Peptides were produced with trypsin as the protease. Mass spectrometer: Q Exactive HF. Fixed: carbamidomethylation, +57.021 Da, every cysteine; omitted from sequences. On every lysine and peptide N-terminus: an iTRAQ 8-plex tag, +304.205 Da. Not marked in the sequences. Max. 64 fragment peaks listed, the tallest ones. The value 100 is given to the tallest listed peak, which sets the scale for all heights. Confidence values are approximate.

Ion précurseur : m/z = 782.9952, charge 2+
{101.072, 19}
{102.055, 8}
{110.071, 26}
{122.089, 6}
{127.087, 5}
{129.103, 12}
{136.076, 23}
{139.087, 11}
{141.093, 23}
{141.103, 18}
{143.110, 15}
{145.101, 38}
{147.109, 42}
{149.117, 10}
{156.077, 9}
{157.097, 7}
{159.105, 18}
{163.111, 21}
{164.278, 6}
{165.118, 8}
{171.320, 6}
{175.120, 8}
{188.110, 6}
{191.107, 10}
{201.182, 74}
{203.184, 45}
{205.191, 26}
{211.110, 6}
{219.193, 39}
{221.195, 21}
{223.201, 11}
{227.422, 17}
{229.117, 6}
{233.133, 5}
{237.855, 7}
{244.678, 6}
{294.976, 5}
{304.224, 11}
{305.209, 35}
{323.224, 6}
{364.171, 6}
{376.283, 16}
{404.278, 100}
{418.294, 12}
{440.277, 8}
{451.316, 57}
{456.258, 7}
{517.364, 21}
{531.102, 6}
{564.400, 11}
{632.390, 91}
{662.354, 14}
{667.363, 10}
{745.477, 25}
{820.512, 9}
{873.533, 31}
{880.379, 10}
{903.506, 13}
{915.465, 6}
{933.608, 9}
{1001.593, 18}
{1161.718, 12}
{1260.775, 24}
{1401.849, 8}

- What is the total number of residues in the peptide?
  Number of residues: 8.

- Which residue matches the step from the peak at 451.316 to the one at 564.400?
  A residue mass of 113.084, that of leucine or isoleucine (L/I), matches the observed gap of 113.084.

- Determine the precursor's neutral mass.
  Computed: 1563.976 Da. Method: (m/z − 1.00728) × 2.

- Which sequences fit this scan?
  VLDLQQIK (0.99)

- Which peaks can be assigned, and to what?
  404.278 = b(1) | 632.390 = b(3) | 451.316 = y(1) | 305.209 = tag ion | 873.533 = b(5) | 745.477 = b(4) | 517.364 = b(2) | 101.072 = imm(Q) | 1001.593 = b(6) | 376.283 = a(1) | 1161.718 = y(7) | 564.400 = y(2) | 933.608 = y(5) | 820.512 = y(4)

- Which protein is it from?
  26S proteasome non-ATPase regulatory subunit 13 (PSMD13, A0A452DT26), residues 340 to 347 (not unique: other genes encoding it, 3).

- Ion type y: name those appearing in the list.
  y1, y2, y4, y5 and y7.

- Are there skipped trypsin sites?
  None were missed.